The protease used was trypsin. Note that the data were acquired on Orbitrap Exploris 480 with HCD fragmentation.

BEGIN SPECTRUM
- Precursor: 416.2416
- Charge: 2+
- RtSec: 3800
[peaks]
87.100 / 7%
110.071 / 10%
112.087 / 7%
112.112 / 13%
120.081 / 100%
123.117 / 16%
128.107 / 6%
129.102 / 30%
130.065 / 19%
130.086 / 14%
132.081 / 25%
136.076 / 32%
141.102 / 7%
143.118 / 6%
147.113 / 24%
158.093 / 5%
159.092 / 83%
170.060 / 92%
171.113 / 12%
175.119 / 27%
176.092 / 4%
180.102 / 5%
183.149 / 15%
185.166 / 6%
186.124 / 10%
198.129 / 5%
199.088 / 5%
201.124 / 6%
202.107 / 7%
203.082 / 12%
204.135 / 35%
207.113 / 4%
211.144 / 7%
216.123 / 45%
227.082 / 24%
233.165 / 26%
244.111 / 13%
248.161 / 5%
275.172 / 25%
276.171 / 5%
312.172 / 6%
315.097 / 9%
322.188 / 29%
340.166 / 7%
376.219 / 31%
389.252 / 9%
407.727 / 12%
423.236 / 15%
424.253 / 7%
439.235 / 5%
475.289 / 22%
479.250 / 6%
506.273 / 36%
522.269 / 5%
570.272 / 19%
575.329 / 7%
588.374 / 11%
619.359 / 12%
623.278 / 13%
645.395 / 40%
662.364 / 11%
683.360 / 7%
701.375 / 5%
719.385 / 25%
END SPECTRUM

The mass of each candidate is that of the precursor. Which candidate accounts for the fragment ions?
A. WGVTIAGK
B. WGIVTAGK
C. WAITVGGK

Choice B (WGIVTAGK).

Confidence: near certain
Peak assignments: 129.102 is y1-18 | 130.086 is y1-17 | 147.113 is y1 | 159.092 is W immonium | 180.102 is y4-17^2 | 186.124 is y2-18 | 204.135 is y2 | 244.111 is b2 | 275.172 is y3 | 376.219 is y4 | 407.727 is prec-17^2 | 475.289 is y5 | 588.374 is y6 | 645.395 is y7